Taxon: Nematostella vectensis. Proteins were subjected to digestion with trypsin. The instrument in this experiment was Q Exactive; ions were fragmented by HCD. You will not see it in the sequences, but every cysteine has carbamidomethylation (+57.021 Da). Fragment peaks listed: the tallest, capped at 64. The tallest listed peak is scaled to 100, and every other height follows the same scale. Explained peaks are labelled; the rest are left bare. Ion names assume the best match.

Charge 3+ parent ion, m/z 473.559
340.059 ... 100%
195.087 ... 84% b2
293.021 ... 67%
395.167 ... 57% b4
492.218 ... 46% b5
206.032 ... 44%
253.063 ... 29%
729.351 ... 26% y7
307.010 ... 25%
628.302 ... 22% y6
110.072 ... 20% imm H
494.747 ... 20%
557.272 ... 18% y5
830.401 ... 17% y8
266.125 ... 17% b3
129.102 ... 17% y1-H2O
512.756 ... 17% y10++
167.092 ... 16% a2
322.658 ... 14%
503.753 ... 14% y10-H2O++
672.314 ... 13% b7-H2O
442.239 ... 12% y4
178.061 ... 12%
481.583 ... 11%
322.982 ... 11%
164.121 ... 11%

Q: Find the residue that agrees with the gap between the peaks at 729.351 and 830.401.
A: They sit 101.050 apart, and that matches threonine (T) (residue mass 101.048).

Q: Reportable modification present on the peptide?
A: No.

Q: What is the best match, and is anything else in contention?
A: GHAEPPTTADTHGK (prob. 0.99)

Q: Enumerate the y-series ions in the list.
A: y4, y5, y6, y7, y8 and y10.

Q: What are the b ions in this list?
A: b2, b3, b4 and b5.

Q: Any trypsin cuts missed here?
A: Count: 0.